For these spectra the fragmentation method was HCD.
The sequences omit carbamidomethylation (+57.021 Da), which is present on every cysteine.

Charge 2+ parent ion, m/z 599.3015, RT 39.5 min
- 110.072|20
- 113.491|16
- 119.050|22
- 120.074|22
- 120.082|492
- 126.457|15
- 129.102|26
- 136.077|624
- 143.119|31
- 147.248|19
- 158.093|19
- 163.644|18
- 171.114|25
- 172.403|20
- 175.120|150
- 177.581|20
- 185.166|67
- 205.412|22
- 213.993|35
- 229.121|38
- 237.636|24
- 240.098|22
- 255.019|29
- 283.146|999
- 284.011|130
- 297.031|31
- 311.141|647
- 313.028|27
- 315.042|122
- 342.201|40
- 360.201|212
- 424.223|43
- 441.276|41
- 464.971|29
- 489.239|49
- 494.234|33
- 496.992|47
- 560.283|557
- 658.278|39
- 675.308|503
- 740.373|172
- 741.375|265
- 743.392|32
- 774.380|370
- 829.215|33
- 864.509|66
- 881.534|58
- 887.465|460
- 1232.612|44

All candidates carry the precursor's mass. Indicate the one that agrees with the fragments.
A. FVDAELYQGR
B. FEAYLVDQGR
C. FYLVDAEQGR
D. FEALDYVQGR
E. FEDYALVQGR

The answer is C.

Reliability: almost certain, 99%
Peak identities: {"120.082": "immonium F", "136.077": "immonium Y", "158.093": "y1-NH3+", "175.120": "y1+", "283.146": "a2+", "311.141": "b2+", "360.201": "y3+", "424.223": "b3+", "560.283": "y5+", "658.278": "y6-NH3+", "675.308": "y6+", "774.380": "y7+", "887.465": "y8+"}